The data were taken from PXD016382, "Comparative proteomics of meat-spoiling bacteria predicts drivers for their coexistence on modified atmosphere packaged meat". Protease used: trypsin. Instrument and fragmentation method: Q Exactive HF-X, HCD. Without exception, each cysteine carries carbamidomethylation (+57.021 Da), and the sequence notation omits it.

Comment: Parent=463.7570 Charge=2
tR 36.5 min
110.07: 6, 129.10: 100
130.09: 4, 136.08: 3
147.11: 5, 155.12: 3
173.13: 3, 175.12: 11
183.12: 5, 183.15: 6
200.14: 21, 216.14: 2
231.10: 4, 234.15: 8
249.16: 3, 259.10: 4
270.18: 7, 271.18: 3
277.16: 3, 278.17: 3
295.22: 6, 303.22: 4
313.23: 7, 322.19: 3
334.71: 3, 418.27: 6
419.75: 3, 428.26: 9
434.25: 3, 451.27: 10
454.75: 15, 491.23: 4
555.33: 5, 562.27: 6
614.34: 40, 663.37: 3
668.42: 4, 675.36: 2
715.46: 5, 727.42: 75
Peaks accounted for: 110.07 imm H | 129.10 y(1)-18 | 130.09 y(1)-17 | 147.11 y(1) | 216.14 y(2)-18 | 231.10 a(2) | 234.15 y(2) | 259.10 b(2) | 278.17 y(5)^2 | 334.71 y(6)^2 | 418.27 y(4) | 454.75 parent-18^2 | 491.23 b(4)-18 | 555.33 y(5) | 562.27 b(5)-18 | 668.42 y(6) | 675.36 b(6)-18
Interpretation: EELHAISK - near certain
PTMs: none
Chemical formula: C40H67N11O14
Theoretical neutral mass: 925.4869 Da
Precursor mass error: +13.5 ppm
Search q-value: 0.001
Residues the ladder does not order: A5-I6